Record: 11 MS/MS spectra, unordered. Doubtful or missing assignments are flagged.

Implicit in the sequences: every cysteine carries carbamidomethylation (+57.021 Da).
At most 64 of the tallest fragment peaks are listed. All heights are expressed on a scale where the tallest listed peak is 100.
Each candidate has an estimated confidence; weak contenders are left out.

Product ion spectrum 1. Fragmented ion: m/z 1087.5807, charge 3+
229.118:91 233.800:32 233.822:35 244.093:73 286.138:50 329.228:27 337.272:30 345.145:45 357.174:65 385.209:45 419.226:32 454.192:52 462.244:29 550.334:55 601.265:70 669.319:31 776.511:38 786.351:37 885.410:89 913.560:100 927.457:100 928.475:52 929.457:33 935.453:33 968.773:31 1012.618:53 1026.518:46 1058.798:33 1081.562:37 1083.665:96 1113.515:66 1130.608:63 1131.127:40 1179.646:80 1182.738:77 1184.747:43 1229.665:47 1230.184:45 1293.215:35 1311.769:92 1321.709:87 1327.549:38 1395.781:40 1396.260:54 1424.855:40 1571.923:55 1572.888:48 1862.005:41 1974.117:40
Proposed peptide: QDLNFGQVVADVLCEFLEVAVHLILYVR as its M+1 isotope
Probability: 99%
Mods: only the fixed ones
Matched peaks:
229.118 91 DL internal
233.800 32 unassigned
233.822 35 unassigned
244.093 73 b2+
286.138 50 VAD internal
329.228 27 unassigned
337.272 30 unassigned
345.145 45 unassigned
357.174 65 b3+
385.209 45 VVAD internal
419.226 32 unassigned
454.192 52 b4-NH3+
462.244 29 unassigned
550.334 55 y4+
601.265 70 b5-NH3+
669.319 31 unassigned
776.511 38 y6+
786.351 37 b7-NH3+
885.410 89 b8-NH3+
913.560 100 y7+
927.457 100 unassigned
928.475 52 unassigned
929.457 33 unassigned
935.453 33 unassigned
968.773 31 unassigned
1012.618 53 y8+
1026.518 46 unassigned
1058.798 33 unassigned
1081.562 37 prec-NH3+++
1083.665 96 y9+
1113.515 66 unassigned
1130.608 63 unassigned
1131.127 40 unassigned
1179.646 80 y20++
1182.738 77 y10+
1184.747 43 unassigned
1229.665 47 unassigned
1230.184 45 unassigned
1293.215 35 y22++
1311.769 92 y11+
1321.709 87 y23++
1327.549 38 unassigned
1395.781 40 unassigned
1396.260 54 unassigned
1424.855 40 y12+
1571.923 55 y13+
1572.888 48 unassigned
1862.005 41 unassigned
1974.117 40 y16+

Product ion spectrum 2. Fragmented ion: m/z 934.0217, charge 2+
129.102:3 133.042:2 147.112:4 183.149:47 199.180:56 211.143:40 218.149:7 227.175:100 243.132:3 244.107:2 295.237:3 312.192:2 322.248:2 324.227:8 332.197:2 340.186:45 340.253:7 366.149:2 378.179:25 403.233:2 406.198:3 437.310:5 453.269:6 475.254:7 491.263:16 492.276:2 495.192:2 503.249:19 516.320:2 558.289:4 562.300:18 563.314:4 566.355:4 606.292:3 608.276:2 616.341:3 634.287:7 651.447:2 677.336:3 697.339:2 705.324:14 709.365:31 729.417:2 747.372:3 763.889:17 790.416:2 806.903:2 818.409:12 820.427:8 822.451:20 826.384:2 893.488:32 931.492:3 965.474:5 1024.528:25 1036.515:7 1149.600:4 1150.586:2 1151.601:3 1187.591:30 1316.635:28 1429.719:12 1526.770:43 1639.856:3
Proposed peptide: LLLPLEYMAIFALCAK as its M+1 isotope
Probability: 99%
Mods: only the fixed ones
Matched peaks:
129.102 3 y1-H2O+
133.042 2 imm(C(cam))
147.112 4 y1+
183.149 47 LP-CO internal
199.180 56 a2+
211.143 40 LP internal
218.149 7 y2+
227.175 100 b2+
243.132 3 LE internal
244.107 2 unassigned
295.237 3 unassigned
312.192 2 unassigned
322.248 2 b3-H2O+
324.227 8 LLP internal
332.197 2 AIF internal
340.186 45 PLE internal
340.253 7 unassigned
366.149 2 YMA internal
378.179 25 y3+
403.233 2 AIFA internal
406.198 3 LEY internal
437.310 5 b4+
453.269 6 LPLE internal
475.254 7 unassigned
491.263 16 y4+
492.276 2 unassigned
495.192 2 EYMA internal
503.249 19 PLEY internal
516.320 2 unassigned
558.289 4 unassigned
562.300 18 y5+
563.314 4 unassigned
566.355 4 unassigned
606.292 3 unassigned
608.276 2 unassigned
616.341 3 unassigned
634.287 7 PLEYM internal
651.447 2 unassigned
677.336 3 unassigned
697.339 2 unassigned
705.324 14 PLEYMA internal
709.365 31 y6+
729.417 2 unassigned
747.372 3 unassigned
763.889 17 y13++
790.416 2 unassigned
806.903 2 unassigned
818.409 12 unassigned
820.427 8 y14++
822.451 20 y7+
826.384 2 unassigned
893.488 32 y8+
931.492 3 unassigned
965.474 5 unassigned
1024.528 25 y9+
1036.515 7 unassigned
1149.600 4 unassigned
1150.586 2 unassigned
1151.601 3 unassigned
1187.591 30 y10+
1316.635 28 y11+
1429.719 12 y12+
1526.770 43 y13+
1639.856 3 y14+

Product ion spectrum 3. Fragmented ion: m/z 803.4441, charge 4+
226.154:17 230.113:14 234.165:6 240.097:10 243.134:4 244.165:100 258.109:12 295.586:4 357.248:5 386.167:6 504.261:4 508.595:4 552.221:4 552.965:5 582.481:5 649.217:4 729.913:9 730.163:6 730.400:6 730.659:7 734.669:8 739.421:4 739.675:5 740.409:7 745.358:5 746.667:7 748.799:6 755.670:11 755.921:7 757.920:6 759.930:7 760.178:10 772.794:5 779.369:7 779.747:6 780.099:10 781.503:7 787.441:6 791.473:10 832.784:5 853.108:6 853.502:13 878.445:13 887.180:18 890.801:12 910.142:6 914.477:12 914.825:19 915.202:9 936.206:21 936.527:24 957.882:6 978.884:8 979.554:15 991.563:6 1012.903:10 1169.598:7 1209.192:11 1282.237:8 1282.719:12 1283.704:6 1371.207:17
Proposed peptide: unidentified

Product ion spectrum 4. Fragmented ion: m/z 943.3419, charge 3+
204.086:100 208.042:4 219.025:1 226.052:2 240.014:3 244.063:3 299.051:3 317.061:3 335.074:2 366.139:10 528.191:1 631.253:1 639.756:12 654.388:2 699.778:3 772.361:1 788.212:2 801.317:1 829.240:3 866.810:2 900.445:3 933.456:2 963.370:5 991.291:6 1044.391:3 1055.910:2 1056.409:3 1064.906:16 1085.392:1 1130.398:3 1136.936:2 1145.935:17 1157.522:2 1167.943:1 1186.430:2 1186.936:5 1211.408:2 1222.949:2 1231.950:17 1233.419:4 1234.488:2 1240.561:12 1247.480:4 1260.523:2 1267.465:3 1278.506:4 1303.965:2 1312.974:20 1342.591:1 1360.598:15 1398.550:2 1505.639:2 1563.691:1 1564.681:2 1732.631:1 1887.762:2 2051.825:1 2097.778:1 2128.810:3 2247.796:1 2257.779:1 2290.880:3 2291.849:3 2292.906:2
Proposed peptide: no reliable match

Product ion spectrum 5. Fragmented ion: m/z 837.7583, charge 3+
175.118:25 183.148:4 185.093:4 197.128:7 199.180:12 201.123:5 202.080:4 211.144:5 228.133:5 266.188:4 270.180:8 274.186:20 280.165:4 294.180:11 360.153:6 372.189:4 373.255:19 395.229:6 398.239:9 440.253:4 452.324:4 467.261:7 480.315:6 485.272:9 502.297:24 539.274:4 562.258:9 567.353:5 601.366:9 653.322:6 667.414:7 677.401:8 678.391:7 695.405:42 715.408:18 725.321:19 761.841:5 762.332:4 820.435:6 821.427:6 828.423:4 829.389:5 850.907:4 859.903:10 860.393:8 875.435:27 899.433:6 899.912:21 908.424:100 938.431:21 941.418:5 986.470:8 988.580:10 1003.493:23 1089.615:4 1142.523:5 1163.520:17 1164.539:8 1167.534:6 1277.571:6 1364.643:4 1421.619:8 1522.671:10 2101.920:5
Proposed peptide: LGVQSPLPPVTGSNCQCNVEVVR as its M+1 isotope
Probability: 99%
Mods: only the fixed ones
Matched peaks:
175.118 25 y1+
183.148 4 PL-CO internal
185.093 4 SP internal
197.128 7 PV internal
199.180 12 unassigned
201.123 5 VT internal
202.080 4 SN internal
211.144 5 PL internal
228.133 5 VQ internal
266.188 4 unassigned
270.180 8 b3+
274.186 20 y2+
280.165 4 unassigned
294.180 11 PPV internal
360.153 6 TGSN internal
372.189 4 GVQS internal
373.255 19 y3+
395.229 6 SPLP internal
398.239 9 b4+
440.253 4 unassigned
452.324 4 unassigned
467.261 7 b5-H2O+
480.315 6 unassigned
485.272 9 b5+
502.297 24 y4+
539.274 4 PPVTGS internal
562.258 9 unassigned
567.353 5 unassigned
601.366 9 y5+
653.322 6 unassigned
667.414 7 a7+
677.401 8 b7-H2O+
678.391 7 unassigned
695.405 42 b7+
715.408 18 y6+
725.321 19 unassigned
761.841 5 y13++
762.332 4 y13++ iso1
820.435 6 unassigned
821.427 6 unassigned
828.423 4 unassigned
829.389 5 unassigned
850.907 4 y15-H2O++
859.903 10 y15++
860.393 8 y15++ iso1
875.435 27 y7+
899.433 6 y16-H2O++
899.912 21 y16-NH3++
908.424 100 y16++
938.431 21 unassigned
941.418 5 unassigned
986.470 8 y8-NH3+
988.580 10 b10+
1003.493 23 y8+
1089.615 4 b11+
1142.523 5 unassigned
1163.520 17 y9+
1164.539 8 y9+ iso1
1167.534 6 unassigned
1277.571 6 y10+
1364.643 4 unassigned
1421.619 8 y12+
1522.671 10 y13+
2101.920 5 unassigned

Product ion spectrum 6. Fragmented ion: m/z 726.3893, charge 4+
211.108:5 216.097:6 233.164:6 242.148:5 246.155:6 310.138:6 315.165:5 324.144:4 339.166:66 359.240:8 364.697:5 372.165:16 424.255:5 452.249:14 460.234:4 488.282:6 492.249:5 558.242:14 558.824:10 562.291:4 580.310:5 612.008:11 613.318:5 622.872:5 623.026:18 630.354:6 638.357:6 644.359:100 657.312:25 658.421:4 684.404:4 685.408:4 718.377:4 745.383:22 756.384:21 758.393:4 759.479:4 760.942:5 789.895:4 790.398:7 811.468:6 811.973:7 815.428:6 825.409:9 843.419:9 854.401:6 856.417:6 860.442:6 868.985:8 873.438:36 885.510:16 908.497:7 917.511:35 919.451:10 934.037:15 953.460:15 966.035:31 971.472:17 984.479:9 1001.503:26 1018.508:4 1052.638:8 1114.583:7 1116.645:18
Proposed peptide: YAHWVVSQPPDTYLKPLM[+15.9949]TELLKR as its M+1 isotope
Probability: 99%
Mods: oxidation on M18
Matched peaks:
211.108 5 unassigned
216.097 6 SQ internal
233.164 6 unassigned
242.148 5 unassigned
246.155 6 unassigned
310.138 6 PPD internal
315.165 5 VSQ internal
324.144 4 HW internal
339.166 66 unassigned
359.240 8 unassigned
364.697 5 unassigned
372.165 16 b3+
424.255 5 unassigned
452.249 14 unassigned
460.234 4 unassigned
488.282 6 unassigned
492.249 5 unassigned
558.242 14 b4+
558.824 10 y9++
562.291 4 unassigned
580.310 5 unassigned
612.008 11 y15+++
613.318 5 unassigned
622.872 5 y10++
623.026 18 unassigned
630.354 6 unassigned
638.357 6 unassigned
644.359 100 y16+++
657.312 25 b5+
658.421 4 y5+
684.404 4 unassigned
685.408 4 unassigned
718.377 4 PDTYLK internal
745.383 22 unassigned
756.384 21 b6+
758.393 4 unassigned
759.479 4 y6+
760.942 5 y12++
789.895 4 unassigned
790.398 7 unassigned
811.468 6 y13++
811.973 7 y13++ iso1
815.428 6 a7+
825.409 9 b7-H2O+
843.419 9 b7+
854.401 6 unassigned
856.417 6 unassigned
860.442 6 unassigned
868.985 8 y14++
873.438 36 unassigned
885.510 16 y15-CH4SO++
908.497 7 y15-H2O++
917.511 35 y15++
919.451 10 unassigned
934.037 15 y16-CH4SO++
953.460 15 b8-H2O+
966.035 31 y16++
971.472 17 b8+
984.479 9 unassigned
1001.503 26 unassigned
1018.508 4 unassigned
1052.638 8 y9-CH4SO+
1114.583 7 y19-NH3++
1116.645 18 y9+

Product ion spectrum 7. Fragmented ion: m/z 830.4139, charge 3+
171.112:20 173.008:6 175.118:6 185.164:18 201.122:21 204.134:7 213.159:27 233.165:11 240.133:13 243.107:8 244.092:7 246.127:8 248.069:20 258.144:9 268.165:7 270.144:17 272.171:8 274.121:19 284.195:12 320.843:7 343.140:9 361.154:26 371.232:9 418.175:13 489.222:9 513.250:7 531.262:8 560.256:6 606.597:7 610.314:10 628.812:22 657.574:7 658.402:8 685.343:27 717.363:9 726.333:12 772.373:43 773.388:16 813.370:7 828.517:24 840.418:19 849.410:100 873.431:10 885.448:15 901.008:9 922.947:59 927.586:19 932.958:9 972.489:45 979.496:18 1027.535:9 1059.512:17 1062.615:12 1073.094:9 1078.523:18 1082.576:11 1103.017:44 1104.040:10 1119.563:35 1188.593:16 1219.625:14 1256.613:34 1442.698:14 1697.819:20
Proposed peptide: IGISCLFPASWHFSISPVGCPR as its M+1 isotope
Probability: 99%
Mods: only the fixed ones
Matched peaks:
171.112 20 b2+
173.008 6 unassigned
175.118 6 y1+
185.164 18 unassigned
201.122 21 IS internal
204.134 7 unassigned
213.159 27 unassigned
233.165 11 unassigned
240.133 13 GIS-H2O internal
243.107 8 unassigned
244.092 7 unassigned
246.127 8 CL-CO internal
248.069 20 SC internal
258.144 9 GIS internal
268.165 7 unassigned
270.144 17 unassigned
272.171 8 y2+
274.121 19 CL internal
284.195 12 b3+
320.843 7 unassigned
343.140 9 ISC-H2O internal
361.154 26 ISC internal
371.232 9 b4+
418.175 13 GISC internal
489.222 9 y4+
513.250 7 b5-H2O+
531.262 8 b5+
560.256 6 unassigned
606.597 7 unassigned
610.314 10 unassigned
628.812 22 y11++
657.574 7 unassigned
658.402 8 unassigned
685.343 27 y6+
717.363 9 unassigned
726.333 12 PASWHF internal
772.373 43 y7+
773.388 16 b7-H2O+
813.370 7 unassigned
828.517 24 unassigned
840.418 19 y15-H2O++
849.410 100 y15++
873.431 10 unassigned
885.448 15 y8+
901.008 9 unassigned
922.947 59 y16++
927.586 19 unassigned
932.958 9 unassigned
972.489 45 y9+
979.496 18 y17++
1027.535 9 unassigned
1059.512 17 y18++
1062.615 12 unassigned
1073.094 9 unassigned
1078.523 18 unassigned
1082.576 11 unassigned
1103.017 44 y19++
1104.040 10 unassigned
1119.563 35 y10+
1188.593 16 unassigned
1219.625 14 unassigned
1256.613 34 y11+
1442.698 14 y12+
1697.819 20 y15+

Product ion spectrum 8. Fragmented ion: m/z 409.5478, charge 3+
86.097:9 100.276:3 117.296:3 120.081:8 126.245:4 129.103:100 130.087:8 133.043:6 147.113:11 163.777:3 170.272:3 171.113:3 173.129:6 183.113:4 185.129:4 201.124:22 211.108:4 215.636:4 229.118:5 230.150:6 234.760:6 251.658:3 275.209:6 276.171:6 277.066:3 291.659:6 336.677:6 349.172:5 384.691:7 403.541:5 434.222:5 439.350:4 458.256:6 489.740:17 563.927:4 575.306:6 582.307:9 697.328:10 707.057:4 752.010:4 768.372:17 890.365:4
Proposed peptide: TKEVADCFKK as its M+1 isotope
Probability: 99%
Mods: only the fixed ones
Matched peaks:
86.097 9 unassigned
100.276 3 unassigned
117.296 3 unassigned
120.081 8 imm(F)
126.245 4 unassigned
129.103 100 y1-H2O+
130.087 8 y1-NH3+
133.043 6 imm(C(cam))
147.113 11 y1+
163.777 3 unassigned
170.272 3 unassigned
171.113 3 unassigned
173.129 6 unassigned
183.113 4 unassigned
185.129 4 unassigned
201.124 22 unassigned
211.108 4 unassigned
215.636 4 unassigned
229.118 5 unassigned
230.150 6 b2+
234.760 6 unassigned
251.658 3 unassigned
275.209 6 y2+
276.171 6 unassigned
277.066 3 unassigned
291.659 6 y4++
336.677 6 unassigned
349.172 5 y5++
384.691 7 y6++
403.541 5 prec-NH3+++
434.222 5 y7++
439.350 4 unassigned
458.256 6 b4+
489.740 17 y8-H2O++
563.927 4 unassigned
575.306 6 unassigned
582.307 9 y4+
697.328 10 y5+
707.057 4 unassigned
752.010 4 unassigned
768.372 17 y6+
890.365 4 unassigned

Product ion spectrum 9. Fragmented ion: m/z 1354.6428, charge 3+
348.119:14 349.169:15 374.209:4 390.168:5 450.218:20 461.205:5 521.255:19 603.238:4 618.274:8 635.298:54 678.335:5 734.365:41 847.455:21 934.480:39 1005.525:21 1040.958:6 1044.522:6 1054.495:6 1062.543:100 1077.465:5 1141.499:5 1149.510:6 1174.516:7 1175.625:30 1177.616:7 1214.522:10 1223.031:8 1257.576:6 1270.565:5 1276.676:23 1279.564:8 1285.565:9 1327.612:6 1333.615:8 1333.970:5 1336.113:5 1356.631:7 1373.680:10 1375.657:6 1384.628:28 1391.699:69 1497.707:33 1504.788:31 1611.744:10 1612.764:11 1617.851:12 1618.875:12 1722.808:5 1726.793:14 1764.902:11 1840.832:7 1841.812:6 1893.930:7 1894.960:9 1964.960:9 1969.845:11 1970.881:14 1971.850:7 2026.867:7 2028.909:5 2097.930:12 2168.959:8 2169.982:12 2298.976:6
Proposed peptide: TEGNAFSPLHCAVINDNEGAAEM[+15.9949]LIDTLGASIVNATDSK
Probability: 99%
Mods: oxidation on M23
Matched peaks:
348.119 14 AEM[+15.9949] internal
349.169 15 y3+
374.209 4 M[+15.9949]LI internal
390.168 5 EM[+15.9949]L internal
450.218 20 y4+
461.205 5 AEM[+15.9949]L internal
521.255 19 y5+
603.238 4 b6-NH3+
618.274 8 y6-NH3+
635.298 54 y6+
678.335 5 PLHCAV internal
734.365 41 y7+
847.455 21 y8+
934.480 39 y9+
1005.525 21 y10+
1040.958 6 b20-NH3++
1044.522 6 y11-H2O+
1054.495 6 b10+
1062.543 100 y11+
1077.465 5 unassigned
1141.499 5 unassigned
1149.510 6 b22++
1174.516 7 unassigned
1175.625 30 y12+
1177.616 7 unassigned
1214.522 10 b11+
1223.031 8 b23++
1257.576 6 a12+
1270.565 5 b24-H2O++
1276.676 23 y13+
1279.564 8 b24++
1285.565 9 b12+
1327.612 6 b25-NH3++
1333.615 8 unassigned
1333.970 5 unassigned
1336.113 5 b25++
1356.631 7 a13+
1373.680 10 y14-H2O+
1375.657 6 unassigned
1384.628 28 b13+
1391.699 69 y14+
1497.707 33 b14+
1504.788 31 y15+
1611.744 10 b15+
1612.764 11 b15+ iso1
1617.851 12 y16+
1618.875 12 y16+ iso1
1722.808 5 unassigned
1726.793 14 b16+
1764.902 11 y17+
1840.832 7 b17+
1841.812 6 b17+ iso1
1893.930 7 y18+
1894.960 9 y18+ iso1
1964.960 9 y19+
1969.845 11 b18+
1970.881 14 b18+ iso1
1971.850 7 unassigned
2026.867 7 b19+
2028.909 5 unassigned
2097.930 12 b20+
2168.959 8 b21+
2169.982 12 b21+ iso1
2298.976 6 unassigned

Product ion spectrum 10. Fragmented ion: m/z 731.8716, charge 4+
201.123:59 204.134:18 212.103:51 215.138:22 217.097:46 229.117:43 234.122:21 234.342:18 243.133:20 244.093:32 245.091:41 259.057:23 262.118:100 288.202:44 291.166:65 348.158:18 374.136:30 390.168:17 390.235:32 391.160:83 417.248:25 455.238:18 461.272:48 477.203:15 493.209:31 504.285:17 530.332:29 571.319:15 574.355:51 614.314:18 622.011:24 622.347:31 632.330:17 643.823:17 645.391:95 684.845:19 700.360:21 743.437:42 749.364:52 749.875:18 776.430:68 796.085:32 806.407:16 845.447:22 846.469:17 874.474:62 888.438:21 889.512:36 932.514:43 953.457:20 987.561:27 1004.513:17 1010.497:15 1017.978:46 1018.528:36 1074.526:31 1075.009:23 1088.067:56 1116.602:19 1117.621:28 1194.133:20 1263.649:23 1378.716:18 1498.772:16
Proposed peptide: FNEFPNPAAHALHVTCVELMALAVSGK as its M+1 isotope
Probability: 99%
Mods: only the fixed ones
Matched peaks:
201.123 59 VT internal
204.134 18 y2+
212.103 51 PN internal
215.138 22 EL-CO internal
217.097 46 unassigned
229.117 43 VE internal
234.122 21 a2+
234.342 18 unassigned
243.133 20 EL internal
244.093 32 NE internal
245.091 41 b2-NH3+
259.057 23 unassigned
262.118 100 b2+
288.202 44 unassigned
291.166 65 y3+
348.158 18 unassigned
374.136 30 b3-NH3+
390.168 17 unassigned
390.235 32 y4+
391.160 83 b3+
417.248 25 unassigned
455.238 18 unassigned
461.272 48 y5+
477.203 15 unassigned
493.209 31 unassigned
504.285 17 unassigned
530.332 29 unassigned
571.319 15 unassigned
574.355 51 y6+
614.314 18 unassigned
622.011 24 unassigned
622.347 31 unassigned
632.330 17 unassigned
643.823 17 unassigned
645.391 95 y7+
684.845 19 unassigned
700.360 21 unassigned
743.437 42 unassigned
749.364 52 unassigned
749.875 18 unassigned
776.430 68 y8+
796.085 32 y23+++
806.407 16 unassigned
845.447 22 unassigned
846.469 17 unassigned
874.474 62 unassigned
888.438 21 unassigned
889.512 36 y9+
932.514 43 unassigned
953.457 20 b17++
987.561 27 unassigned
1004.513 17 unassigned
1010.497 15 unassigned
1017.978 46 b18++
1018.528 36 unassigned
1074.526 31 b19++
1075.009 23 unassigned
1088.067 56 y21++
1116.602 19 unassigned
1117.621 28 y11+
1194.133 20 unassigned
1263.649 23 unassigned
1378.716 18 y13+
1498.772 16 unassigned

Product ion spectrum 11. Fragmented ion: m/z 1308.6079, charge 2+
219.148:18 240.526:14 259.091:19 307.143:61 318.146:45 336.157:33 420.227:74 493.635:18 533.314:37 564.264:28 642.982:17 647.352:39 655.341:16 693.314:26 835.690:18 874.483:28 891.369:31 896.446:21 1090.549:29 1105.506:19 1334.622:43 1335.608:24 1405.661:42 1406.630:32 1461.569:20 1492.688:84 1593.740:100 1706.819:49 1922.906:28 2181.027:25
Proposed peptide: STFVEESELTSADESENLNILCK as its M+1 isotope
Probability: 99%
Mods: only the fixed ones
Matched peaks:
219.148 18 unassigned
240.526 14 unassigned
259.091 19 EE internal
307.143 61 y2+
318.146 45 b3-H2O+
336.157 33 b3+
420.227 74 y3+
493.635 18 unassigned
533.314 37 y4+
564.264 28 b5+
642.982 17 unassigned
647.352 39 y5+
655.341 16 unassigned
693.314 26 b6+
835.690 18 unassigned
874.483 28 y7+
891.369 31 b8-H2O+
896.446 21 unassigned
1090.549 29 y9+
1105.506 19 b10-H2O+
1334.622 43 y11+
1335.608 24 y11+ iso1
1405.661 42 y12+
1406.630 32 unassigned
1461.569 20 unassigned
1492.688 84 y13+
1593.740 100 y14+
1706.819 49 y15+
1922.906 28 y17+
2181.027 25 unassigned

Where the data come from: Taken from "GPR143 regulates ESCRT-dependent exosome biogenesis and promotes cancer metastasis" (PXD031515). The sample was obtained from Homo sapiens. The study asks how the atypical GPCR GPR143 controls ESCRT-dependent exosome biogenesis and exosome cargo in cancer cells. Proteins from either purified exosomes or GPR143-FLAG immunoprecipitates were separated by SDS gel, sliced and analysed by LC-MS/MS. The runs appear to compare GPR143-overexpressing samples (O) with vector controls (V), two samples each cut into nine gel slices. The mass spectrometer was Q Exactive.